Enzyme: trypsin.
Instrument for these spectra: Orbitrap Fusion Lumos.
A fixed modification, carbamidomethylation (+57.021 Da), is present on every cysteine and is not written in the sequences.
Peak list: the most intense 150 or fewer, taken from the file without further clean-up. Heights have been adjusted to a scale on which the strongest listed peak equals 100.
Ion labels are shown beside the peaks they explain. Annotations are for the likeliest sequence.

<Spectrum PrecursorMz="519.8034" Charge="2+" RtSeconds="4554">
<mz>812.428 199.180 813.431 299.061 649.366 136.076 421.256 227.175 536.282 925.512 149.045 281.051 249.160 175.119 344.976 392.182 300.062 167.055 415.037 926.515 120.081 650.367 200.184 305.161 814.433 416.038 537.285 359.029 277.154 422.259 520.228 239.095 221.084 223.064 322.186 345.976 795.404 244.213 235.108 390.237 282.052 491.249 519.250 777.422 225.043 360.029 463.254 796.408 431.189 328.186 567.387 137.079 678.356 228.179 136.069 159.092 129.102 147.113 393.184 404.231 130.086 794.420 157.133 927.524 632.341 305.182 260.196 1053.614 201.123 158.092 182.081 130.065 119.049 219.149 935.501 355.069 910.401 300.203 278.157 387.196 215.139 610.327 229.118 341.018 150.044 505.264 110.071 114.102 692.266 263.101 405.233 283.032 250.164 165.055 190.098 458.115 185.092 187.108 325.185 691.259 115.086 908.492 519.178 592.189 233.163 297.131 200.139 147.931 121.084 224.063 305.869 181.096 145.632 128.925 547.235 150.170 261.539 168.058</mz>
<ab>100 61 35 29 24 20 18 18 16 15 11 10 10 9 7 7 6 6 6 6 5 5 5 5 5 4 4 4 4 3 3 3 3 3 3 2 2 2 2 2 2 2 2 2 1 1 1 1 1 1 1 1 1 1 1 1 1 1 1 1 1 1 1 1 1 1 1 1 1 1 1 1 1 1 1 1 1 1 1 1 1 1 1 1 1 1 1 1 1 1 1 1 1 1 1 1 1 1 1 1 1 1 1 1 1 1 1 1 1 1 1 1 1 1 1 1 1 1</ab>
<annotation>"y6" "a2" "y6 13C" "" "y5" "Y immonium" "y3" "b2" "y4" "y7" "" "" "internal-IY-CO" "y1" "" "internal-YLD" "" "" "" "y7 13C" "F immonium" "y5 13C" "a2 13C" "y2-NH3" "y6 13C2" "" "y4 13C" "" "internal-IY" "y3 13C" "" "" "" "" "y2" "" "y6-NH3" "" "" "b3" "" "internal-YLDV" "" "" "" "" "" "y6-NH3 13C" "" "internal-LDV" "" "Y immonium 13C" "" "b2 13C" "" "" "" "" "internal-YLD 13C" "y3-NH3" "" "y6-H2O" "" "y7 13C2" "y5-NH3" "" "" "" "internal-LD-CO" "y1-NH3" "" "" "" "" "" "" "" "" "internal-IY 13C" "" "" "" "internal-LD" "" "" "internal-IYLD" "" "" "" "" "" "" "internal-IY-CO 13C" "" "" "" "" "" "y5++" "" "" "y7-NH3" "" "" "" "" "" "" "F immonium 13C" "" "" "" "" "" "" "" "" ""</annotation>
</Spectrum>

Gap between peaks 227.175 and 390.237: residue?
The gap comes to 163.062. The residue that fits is tyrosine (Y), residue mass 163.063.

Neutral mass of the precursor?
By the relation M = (m/z − 1.00728) × 2, M is 1037.592 Da.

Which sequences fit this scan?
IIYLDVFR
Probability: 99%

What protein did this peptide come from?
TBC domain containing protein (EHI_009510, C4LZ27), residues 71 to 78.

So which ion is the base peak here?
The annotation at m/z 812.428 is y6, which stands for the last 6 residues (YLDVFR), charge 1+.

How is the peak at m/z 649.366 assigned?
m/z 649.366 is identified as y5, representing the last 5 residues (LDVFR), charge 1+.